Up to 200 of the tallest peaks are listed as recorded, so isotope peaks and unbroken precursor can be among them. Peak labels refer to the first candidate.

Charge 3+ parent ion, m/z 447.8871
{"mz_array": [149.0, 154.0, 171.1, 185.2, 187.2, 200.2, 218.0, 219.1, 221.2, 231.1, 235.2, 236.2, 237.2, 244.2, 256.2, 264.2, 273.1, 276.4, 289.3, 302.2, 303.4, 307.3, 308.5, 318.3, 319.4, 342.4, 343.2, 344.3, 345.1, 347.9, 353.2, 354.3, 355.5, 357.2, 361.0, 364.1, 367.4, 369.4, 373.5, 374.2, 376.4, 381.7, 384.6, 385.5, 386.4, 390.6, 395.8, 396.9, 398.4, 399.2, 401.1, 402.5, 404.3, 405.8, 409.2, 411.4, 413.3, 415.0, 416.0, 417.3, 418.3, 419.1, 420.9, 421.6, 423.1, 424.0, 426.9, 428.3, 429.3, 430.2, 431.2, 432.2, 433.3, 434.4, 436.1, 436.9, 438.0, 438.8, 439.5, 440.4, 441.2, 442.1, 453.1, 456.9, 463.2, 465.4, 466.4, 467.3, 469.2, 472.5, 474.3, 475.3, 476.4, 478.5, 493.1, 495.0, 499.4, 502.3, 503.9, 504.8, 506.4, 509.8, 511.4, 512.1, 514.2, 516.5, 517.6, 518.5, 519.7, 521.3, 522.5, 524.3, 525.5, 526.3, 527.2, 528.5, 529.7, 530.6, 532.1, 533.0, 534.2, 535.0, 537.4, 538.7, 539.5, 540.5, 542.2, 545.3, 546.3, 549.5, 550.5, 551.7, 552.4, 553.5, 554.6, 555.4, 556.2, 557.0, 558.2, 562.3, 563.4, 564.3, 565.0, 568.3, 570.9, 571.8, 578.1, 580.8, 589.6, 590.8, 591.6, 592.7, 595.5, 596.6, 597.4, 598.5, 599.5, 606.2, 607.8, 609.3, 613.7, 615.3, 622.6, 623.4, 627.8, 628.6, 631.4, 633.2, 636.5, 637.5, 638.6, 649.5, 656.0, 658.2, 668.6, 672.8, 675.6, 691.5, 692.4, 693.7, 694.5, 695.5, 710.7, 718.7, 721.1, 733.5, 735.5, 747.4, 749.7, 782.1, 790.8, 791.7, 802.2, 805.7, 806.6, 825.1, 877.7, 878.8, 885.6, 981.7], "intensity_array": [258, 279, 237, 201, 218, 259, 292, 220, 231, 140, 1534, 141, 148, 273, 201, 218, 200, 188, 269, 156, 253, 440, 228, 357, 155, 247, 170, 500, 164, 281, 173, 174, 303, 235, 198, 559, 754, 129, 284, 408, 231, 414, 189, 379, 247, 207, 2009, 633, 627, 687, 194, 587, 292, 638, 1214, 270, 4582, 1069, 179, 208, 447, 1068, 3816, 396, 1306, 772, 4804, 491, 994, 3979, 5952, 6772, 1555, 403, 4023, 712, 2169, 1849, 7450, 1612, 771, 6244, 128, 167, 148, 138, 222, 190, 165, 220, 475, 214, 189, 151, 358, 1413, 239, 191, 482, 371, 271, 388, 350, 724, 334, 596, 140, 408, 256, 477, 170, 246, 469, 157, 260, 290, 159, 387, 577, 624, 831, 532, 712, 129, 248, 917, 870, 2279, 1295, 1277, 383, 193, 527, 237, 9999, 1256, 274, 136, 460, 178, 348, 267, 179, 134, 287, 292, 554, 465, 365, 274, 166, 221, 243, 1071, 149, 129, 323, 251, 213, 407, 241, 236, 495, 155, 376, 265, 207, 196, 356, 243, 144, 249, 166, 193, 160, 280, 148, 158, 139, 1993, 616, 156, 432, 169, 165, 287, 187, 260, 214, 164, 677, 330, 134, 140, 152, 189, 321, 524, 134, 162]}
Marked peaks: 303.4: y3; 539.5: y5; 596.6: y6; 693.7: y7; 395.8: y8++; 877.7: y9; 439.5: y9++; 554.6: y11++; 419.1: y12+++; 235.2: b2; 552.4: b5; 495.0: y10-H2O++; 442.1: parent-H2O+++; 553.5: b5 isotope; 597.4: y6 isotope; 694.5: y7 isotope
Candidates:
#1 SM(ox)TESPPGVHGVK [98%]
Mods: oxidation on M2
Precursor mass error: +0.0 ppm
Protein's organism: Selaginella moellendorffii

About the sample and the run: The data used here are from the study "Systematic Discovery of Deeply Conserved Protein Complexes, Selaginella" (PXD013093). The material is from Selaginella moellendorffii. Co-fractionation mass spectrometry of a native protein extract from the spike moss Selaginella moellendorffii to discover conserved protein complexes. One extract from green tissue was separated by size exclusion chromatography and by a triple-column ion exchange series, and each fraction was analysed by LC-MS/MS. Conditions of this sample: run type: fraction series; material: green tissue; extract: native protein extract, size exclusion chromatography; fraction: SEC fraction 26. The proteins had been digested by trypsin. Acquisition was done on Orbitrap Fusion Lumos. Fragment m/z values are accurate only to about 0.5.